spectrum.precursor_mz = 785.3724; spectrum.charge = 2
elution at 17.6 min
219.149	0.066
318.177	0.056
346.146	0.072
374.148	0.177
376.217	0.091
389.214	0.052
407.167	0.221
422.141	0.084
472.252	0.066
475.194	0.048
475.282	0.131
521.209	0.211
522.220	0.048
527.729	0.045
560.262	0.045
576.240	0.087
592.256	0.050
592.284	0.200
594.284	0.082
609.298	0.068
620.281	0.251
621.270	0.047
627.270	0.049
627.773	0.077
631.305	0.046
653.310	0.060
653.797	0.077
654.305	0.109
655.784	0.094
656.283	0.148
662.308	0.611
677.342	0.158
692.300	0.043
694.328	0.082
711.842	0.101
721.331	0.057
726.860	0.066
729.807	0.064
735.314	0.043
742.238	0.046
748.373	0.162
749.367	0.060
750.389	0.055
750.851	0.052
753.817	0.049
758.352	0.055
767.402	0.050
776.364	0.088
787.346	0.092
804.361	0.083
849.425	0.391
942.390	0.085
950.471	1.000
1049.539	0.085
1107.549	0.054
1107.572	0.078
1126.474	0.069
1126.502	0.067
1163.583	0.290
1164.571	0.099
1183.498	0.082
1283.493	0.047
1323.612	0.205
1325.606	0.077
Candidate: FVC[+57.0215]GGVTTASDVQTK
Confidence: almost certain
Mods: carbamidomethylation on C3 | Molecular formula: C66H108N18O24S | Calculated monoisotopic mass: 1568.7505 Da | Error: -12.9 ppm | Explained intensity: 63% | Observed mass: 1568.730 Da | Residues whose order the peaks leave open: S10-D11, Q13-K15
Ion assignments:
- 219.149: a2
- 374.148: int VC[+57.0215]GG
- 376.217: y3
- 407.167: b3
- 475.282: y4
- 521.209: b5
- 592.284: a6
- 620.281: b6
- 653.310: y13-H2O^2
- 653.797: y13-NH3^2
- 662.308: y13^2
- 677.342: y6
- 711.842: y14^2
- 721.331: b7
- 748.373: y7
- 776.364: prec-H2O^2
- 804.361: b8-H2O
- 849.425: y8
- 950.471: y9
- 1049.539: y10
- 1163.583: y12
- 1323.612: y13

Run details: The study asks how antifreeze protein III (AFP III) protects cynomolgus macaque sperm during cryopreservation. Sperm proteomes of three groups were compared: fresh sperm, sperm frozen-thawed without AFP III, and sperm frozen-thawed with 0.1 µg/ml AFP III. The sample: organism: Macaca fascicularis; material: sperm. Cleavage enzyme: trypsin. For these measurements the instrument was timsTOF Pro.